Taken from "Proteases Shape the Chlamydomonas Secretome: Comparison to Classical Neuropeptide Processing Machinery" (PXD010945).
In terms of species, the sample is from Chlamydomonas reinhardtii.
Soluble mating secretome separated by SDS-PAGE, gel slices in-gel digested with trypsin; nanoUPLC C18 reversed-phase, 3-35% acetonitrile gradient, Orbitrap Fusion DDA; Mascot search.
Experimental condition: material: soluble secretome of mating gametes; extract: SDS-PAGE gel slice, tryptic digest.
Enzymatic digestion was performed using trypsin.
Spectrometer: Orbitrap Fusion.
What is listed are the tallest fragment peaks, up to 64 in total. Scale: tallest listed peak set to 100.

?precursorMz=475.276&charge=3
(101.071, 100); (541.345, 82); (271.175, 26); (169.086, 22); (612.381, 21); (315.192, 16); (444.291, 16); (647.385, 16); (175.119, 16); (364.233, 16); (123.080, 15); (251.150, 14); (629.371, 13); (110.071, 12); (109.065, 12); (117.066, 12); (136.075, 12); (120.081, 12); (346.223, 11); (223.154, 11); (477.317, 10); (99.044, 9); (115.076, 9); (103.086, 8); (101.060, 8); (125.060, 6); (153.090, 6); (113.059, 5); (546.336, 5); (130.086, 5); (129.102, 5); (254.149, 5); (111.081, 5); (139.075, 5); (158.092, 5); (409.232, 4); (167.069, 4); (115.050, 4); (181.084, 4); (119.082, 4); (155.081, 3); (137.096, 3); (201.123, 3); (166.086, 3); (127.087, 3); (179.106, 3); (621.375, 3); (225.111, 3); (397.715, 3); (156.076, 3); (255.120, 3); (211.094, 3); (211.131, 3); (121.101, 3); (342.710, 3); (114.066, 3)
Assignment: HILISTM(+15.99)APGVLR 0.99
Mods: oxidation on M7 | Intensity explained: 45% | Bond coverage: 7 of 12 | Protein's organism: Chlamydomonas reinhardtii | Observed mass: 1422.806 Da | Order not shown by the fragments: H1-I2, S5-M7, G10-L12
Annotated peaks: 110.07 immonium H; 127.09 PG-28 internal; 155.08 PG internal; 158.09 y1-17; 175.12 y1; 201.12 IS internal; 223.15 a2; 251.15 b2; 254.15 PGV internal; 271.18 y5^2; 346.22 b3-18; 364.23 b3; 397.72 b7-18^2; 444.29 y4; 477.32 b4; 541.35 y5; 546.34 b5-18; 612.38 y6; 647.39 b6-18